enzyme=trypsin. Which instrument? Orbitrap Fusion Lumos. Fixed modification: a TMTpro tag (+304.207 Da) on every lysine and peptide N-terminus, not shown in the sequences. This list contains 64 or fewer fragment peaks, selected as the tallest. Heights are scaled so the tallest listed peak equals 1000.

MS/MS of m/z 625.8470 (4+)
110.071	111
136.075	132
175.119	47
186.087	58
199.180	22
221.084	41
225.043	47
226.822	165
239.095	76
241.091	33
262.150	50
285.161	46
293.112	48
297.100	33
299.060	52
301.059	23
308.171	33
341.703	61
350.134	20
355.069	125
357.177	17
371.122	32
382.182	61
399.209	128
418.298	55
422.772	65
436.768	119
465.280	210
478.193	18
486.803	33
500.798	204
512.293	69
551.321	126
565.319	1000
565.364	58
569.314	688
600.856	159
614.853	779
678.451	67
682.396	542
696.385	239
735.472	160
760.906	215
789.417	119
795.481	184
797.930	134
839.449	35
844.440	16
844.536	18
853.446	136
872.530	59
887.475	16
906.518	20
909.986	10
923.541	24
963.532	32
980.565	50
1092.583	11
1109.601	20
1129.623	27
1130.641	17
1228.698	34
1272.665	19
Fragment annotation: y1 at 175.119; y2 at 262.150; y3 at 399.209; y4 at 512.293; y5 at 569.314; y5^2 at 285.161; y6 at 682.396; y6^2 at 341.703; y7 at 795.481; y8 at 923.541; y9 at 980.565; y10 at 1109.601; y11 at 1272.665; b1 at 418.298; b2 at 565.364; b3 at 678.451; b4 at 735.472; b5 at 872.530; b5^2 at 436.768; b6^2 at 465.280; b7^2 at 500.798; b8 at 1129.623; b8^2 at 565.319; b9 at 1228.698; b9^2 at 614.853; b10^2 at 696.385; b11^2 at 760.906; b12^2 at 789.417; b13^2 at 853.446; b14^2 at 909.986; y3-NH3 at 382.182; y8-NH3 at 906.518; y9-NH3 at 963.532; y10-NH3 at 1092.583; b13-H2O^2 at 844.440; a5 at 844.536; int(GQ) at 186.087; int(YE) at 293.112; int(LGH) at 308.171; int(YEG) at 350.134; int(GAEV) at 357.177; int(YEGQ) at 478.193; immonium H at 110.071; immonium Y at 136.075
Call: LFLGHGAEVYEGQIIGIHSR, 99%
Mods: only the fixed ones
Theoretical neutral mass: 2499.3559 Da
Mass error: +1.2 ppm
Share of listed intensity explained: 83%
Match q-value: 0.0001
Observed mass: 2499.359 Da
Residues the ladder does not order: none